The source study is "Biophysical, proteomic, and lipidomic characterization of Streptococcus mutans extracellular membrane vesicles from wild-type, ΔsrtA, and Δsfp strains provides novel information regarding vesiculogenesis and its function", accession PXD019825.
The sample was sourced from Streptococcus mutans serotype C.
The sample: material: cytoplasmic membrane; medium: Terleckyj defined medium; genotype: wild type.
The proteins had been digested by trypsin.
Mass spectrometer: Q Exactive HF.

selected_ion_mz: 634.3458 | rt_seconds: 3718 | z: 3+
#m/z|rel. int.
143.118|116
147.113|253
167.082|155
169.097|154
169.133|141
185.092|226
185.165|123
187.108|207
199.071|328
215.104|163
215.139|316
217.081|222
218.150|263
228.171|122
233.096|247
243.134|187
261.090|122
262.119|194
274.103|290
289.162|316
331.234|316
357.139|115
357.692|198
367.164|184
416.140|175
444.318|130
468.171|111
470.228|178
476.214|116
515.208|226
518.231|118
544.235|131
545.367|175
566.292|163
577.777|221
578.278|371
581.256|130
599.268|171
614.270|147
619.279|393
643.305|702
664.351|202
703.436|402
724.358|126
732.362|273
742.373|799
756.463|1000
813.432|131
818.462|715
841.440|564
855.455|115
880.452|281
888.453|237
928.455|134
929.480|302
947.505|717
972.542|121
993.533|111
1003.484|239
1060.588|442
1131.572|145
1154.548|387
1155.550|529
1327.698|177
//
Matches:
1. VKN[+0.9840]GQDVVLEDGTTIIAK (confidence 85%)
2. VKNGQ[+0.9840]DVVLEDGTTIIAK (confidence 10%)
PTMs: deamidation on N3
Theoretical neutral mass: 1900.0153 Da
Precursor mass error: +0.1 ppm
Explained intensity: 37%
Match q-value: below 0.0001
Organism: Streptococcus mutans
Assignments under the best match:
147.113	y1+
218.150	y2+
228.171	b2+
274.103	DGT internal
331.234	y3+
416.140	N[+0.9840]GQD internal
444.318	y4+
545.367	y5+
643.305	b6+
703.436	y7+
724.358	b7-H2O+
742.373	b7+
818.462	y8+
841.440	b8+
947.505	y9+
1060.588	y10+